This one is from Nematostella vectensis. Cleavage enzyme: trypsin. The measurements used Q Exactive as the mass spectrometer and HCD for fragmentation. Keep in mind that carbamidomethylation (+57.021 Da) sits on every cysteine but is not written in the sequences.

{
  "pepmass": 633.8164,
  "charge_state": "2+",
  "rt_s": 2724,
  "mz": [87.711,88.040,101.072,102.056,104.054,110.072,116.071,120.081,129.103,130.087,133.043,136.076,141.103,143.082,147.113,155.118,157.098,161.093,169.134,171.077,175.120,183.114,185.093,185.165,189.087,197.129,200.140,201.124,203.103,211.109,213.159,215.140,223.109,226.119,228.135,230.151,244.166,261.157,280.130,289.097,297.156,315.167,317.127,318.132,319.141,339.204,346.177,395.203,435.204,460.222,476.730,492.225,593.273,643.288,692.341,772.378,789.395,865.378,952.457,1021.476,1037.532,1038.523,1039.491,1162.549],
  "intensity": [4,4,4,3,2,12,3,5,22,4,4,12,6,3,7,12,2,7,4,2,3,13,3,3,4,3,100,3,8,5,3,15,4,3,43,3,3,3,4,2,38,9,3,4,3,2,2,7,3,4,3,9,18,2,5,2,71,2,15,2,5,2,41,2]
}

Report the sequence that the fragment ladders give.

The precursor at m/z 633.8164 with charge 2+ has a neutral mass of 1265.618 Da.

y ladder (C-terminus first), start = water + proton (19.018):
y1 147.113: +128.095 = K
y3 435.204: +288.091 = a gap consistent with C(+57.02) + Q
y4 492.225: +57.021 = G
y5 593.273: +101.048 = T
y6 692.341: +99.068 = V
y7 789.395: +97.054 = P
y8 952.457: +163.062 = Y
y9 1039.491: +87.034 = S
Intact peptide (MH+) less the final y ion: 227.13 = a gap consistent with A + R, or L/I + N, or Q + V

Reading from the N-terminal end, the b series starts at a proton (1.007):
b2 228.135: +227.128 = a gap consistent with A + R, or L/I + N, or Q + V
b3 315.167: +87.032 = S

Putting the steps together: [227.128 Da]SYPVTG[288.091 Da]K. This is not a full sequence.

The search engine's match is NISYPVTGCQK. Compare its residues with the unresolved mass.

The gap of 227.128 is NI, calculated 227.127.
The gap of 288.091 is C[Carbamidomethyl]Q, calculated 288.089.
Calculated mass 1265.607 Da; observed 1265.618 Da.

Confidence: 99%
Annotation: imm Q 101.072, y1-H2O 129.103, y1-NH3 130.087, imm C(cam) 133.043, imm Y 136.076, y1 147.113, internal PV-CO 169.134, internal IS-H2O 183.114, internal PV 197.129, a2 200.140, internal IS 201.124, b2-NH3 211.109, b2 228.135, internal CQ 289.097, b3-H2O 297.156, b3 315.167, y7²⁺ 395.203, y3 435.204, b4-H2O 460.222, y8²⁺ 476.730, y4 492.225, y5 593.273, internal PVTGCQ 643.288, y6 692.341, y7 789.395, y8 952.457, y9-H2O 1021.476, y9 1039.491